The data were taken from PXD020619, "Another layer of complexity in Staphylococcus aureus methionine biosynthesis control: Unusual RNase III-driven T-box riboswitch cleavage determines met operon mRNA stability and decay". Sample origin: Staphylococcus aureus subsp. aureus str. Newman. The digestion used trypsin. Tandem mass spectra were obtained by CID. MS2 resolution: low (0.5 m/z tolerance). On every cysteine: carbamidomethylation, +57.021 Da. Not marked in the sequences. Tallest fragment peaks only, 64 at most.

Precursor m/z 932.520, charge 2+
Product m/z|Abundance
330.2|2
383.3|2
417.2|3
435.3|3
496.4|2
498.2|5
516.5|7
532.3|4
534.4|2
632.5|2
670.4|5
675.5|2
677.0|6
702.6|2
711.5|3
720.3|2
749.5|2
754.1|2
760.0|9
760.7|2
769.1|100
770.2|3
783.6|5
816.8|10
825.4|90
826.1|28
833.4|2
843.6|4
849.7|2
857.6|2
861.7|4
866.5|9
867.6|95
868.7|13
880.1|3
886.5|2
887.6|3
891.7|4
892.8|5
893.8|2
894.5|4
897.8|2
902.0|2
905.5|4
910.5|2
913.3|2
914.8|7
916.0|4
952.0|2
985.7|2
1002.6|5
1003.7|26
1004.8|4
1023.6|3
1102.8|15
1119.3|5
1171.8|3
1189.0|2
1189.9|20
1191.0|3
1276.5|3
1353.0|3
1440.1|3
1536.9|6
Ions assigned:
| m/z | ion |
|---|---|
| 867.6 | y8 |
| 1003.7 | y9 +K(+8) |
| 1102.8 | y10 +V |
| 1189.9 | y11 +S |
| 1353.0 | y12 +Y |
| 677.0 | y12^2 |
| 1536.9 | y14 +PS |
| 769.1 | y14^2 |
| 825.4 | y15^2 +I |
| 675.5 | b6 |
| 861.7 | b8 +SV |
| 985.7 | y9-18 |
| 1171.8 | y11-18 |
| 760.0 | y14-18^2 |
| 816.8 | y15-18^2 |
| 843.6 | b8-18 |
| 868.7 | y8 M+1 |
| 1004.8 | y9 M+1 |
| 1191.0 | y11 M+1 |
Call: VDIPSYSVK(+8)PGQTISVR(+10)
How sure: near certain, 99%
Modified residues: a heavy SILAC label on K9 and a heavy SILAC label on R17; Chemical formula: C70[13C]12H136N16[15N]6O26; Calculated monoisotopic mass: 1863.0221 Da; Intensity explained: 71%; Cleavages seen: 7 of 16; Protein: Small ribosomal subunit protein uS4 (rpsD, A6QHQ3); Position in protein: 126-142; Measured neutral mass: 1863.025 Da